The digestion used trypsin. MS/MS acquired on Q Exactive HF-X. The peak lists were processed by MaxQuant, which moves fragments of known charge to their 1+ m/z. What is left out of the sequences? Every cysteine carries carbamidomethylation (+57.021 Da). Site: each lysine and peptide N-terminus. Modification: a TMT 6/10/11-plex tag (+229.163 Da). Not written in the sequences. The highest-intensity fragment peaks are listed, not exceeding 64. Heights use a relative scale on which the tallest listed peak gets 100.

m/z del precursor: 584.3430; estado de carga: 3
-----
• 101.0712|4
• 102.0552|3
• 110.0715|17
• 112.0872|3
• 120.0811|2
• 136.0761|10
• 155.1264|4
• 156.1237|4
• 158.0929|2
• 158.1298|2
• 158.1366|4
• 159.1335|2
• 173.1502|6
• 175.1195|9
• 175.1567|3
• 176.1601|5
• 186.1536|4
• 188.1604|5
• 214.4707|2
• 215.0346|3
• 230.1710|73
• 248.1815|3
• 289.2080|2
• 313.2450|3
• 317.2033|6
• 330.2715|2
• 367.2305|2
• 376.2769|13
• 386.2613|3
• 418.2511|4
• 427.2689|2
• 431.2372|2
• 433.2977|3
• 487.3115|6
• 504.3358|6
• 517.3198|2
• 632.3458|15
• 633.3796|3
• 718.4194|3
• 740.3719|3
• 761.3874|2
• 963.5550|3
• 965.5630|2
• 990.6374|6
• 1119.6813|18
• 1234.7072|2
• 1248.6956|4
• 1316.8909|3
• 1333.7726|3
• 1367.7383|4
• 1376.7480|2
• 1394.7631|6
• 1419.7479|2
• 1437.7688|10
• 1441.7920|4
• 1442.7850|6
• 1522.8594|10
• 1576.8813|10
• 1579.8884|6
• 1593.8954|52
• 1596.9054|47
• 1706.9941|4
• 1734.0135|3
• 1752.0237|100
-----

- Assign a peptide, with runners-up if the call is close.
  1) STVDEKEQK (confidence 0.99)

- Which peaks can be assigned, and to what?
    101.0712 imm(Q)
  102.0552 imm(E)
  230.1710 cleaved tag
  289.2080 a1
  317.2033 b1
  376.2769 y1
  418.2511 b2
  487.3115 y2-NH3
  504.3358 y2
  517.3198 b3
  632.3458 b4
  633.3796 y3
  761.3874 b5
  990.6374 y4
  1119.6813 y5
  1234.7072 y6
  1333.7726 y7

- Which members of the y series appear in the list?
  y1, y2, y3, y4, y5, y6 and y7.

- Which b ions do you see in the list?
  b1, b2, b3, b4 and b5.

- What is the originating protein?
  Dual specificity mitogen-activated protein kinase kinase 4 (MAP2K4, P45985), residues 135 to 143.